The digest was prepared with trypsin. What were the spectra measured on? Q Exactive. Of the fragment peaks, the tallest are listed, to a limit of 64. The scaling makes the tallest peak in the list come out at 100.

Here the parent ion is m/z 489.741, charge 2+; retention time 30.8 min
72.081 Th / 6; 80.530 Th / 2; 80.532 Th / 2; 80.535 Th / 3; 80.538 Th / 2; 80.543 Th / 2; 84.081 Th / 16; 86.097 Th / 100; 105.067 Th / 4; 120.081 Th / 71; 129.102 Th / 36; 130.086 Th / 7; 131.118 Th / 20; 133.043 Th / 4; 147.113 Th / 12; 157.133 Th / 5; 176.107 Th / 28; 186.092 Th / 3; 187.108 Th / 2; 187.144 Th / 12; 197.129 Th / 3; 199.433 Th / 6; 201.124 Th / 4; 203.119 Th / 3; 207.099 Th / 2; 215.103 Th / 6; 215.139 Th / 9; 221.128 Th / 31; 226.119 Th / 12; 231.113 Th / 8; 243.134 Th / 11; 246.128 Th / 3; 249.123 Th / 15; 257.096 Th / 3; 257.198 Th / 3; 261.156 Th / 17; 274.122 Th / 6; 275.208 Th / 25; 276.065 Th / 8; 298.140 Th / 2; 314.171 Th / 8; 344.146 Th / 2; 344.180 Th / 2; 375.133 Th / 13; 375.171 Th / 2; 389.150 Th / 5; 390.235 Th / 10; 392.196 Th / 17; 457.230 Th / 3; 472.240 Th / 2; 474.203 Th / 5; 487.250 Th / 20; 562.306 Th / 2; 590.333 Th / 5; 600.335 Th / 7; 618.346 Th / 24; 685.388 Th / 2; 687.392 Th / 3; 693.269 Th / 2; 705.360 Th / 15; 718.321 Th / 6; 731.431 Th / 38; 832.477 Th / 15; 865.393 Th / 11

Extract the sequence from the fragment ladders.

Precursor m/z = 489.741, charge = 2+, neutral mass = 977.467 Da.

y fragments, read from the C-terminus, starting with one water and one proton (19.018):
y1 147.113: +128.095 = K
y2 261.156: +114.043 = N
y3 392.196: +131.040 = M
y5 590.333: +198.137 = tentatively V + V
y6 705.360: +115.027 = D
y7 865.393: +160.033 = C(+57.02)
MH+ exceeds the last y ion by 113.08, corresponding to L/I

b series | from N-terminus | start H+ (1.007):
b2 274.122: +273.115 = a mass that would fit C(+57.02) + L/I, or S + W
b3 389.150: +115.028 = D
b? 718.321: +329.171 = a gap, not read here
Remainder from the last b ion to MH+ minus water: 242.14 = a mass that would fit E + L/I, or K + N

Partial sequence: LC[Carbamidomethyl]D{198.137}MNK. L is written for L/I.

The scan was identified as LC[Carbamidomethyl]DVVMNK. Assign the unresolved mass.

198.137 Da is VV, whose residues add up to 198.137.
Its calculated mass is 977.467 Da, and the precursor gives 977.467.

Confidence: 0.99
Peak labels: 72.081 immonium V | 84.081 immonium K-NH3 | 86.097 immonium L/I | 129.102 y1-H2O | 130.086 y1-NH3 | 133.043 immonium C(cam) | 147.113 y1 | 246.128 a2 | 261.156 y2 | 274.122 b2 | 314.171 int(DVV) | 344.180 y6-H2O^2+ | 375.133 int(C[Carbamidomethyl]DV) | 375.171 y3-NH3 | 389.150 b3 | 392.196 y3 | 474.203 int(C[Carbamidomethyl]DVV) | 590.333 y5 | 705.360 y6 | 718.321 b6 | 865.393 y7